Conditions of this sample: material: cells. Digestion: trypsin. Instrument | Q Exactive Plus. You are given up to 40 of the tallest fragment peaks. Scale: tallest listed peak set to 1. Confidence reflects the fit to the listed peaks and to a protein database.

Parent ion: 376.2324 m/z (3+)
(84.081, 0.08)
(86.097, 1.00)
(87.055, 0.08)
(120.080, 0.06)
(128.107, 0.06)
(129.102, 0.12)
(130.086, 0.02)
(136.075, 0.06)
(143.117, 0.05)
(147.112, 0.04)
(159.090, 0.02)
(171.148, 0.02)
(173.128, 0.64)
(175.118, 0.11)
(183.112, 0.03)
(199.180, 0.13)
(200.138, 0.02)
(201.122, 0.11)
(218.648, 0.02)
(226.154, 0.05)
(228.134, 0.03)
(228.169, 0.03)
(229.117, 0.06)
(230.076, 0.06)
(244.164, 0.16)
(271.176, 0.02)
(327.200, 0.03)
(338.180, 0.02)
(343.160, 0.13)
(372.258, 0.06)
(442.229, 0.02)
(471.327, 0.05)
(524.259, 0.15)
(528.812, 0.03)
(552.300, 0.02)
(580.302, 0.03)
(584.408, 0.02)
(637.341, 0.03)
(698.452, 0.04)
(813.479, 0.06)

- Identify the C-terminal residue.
  The residue is lysine (K).

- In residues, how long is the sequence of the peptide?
  A total of 10 residues.

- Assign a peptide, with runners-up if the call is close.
  SIIDNLVKPK (prob. 0.99)

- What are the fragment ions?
  imm. K-NH3 = 84.081; imm. L/I = 86.097; imm. N = 87.055; y1-H2O = 129.102; y1-NH3 = 130.086; y1 = 147.112; a2 = 173.128; b2-H2O = 183.112; int NL-CO = 200.138; b2 = 201.122; y2-H2O = 226.154; int NL = 228.134; int VK = 228.169; int ID = 229.117; int DN = 230.076; y2 = 244.164; int NLV = 327.200; int IDN = 343.160; y3 = 372.258; int DNLV = 442.229; y4 = 471.327; y5 = 584.408; y6 = 698.452; y7 = 813.479

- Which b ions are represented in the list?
  b2.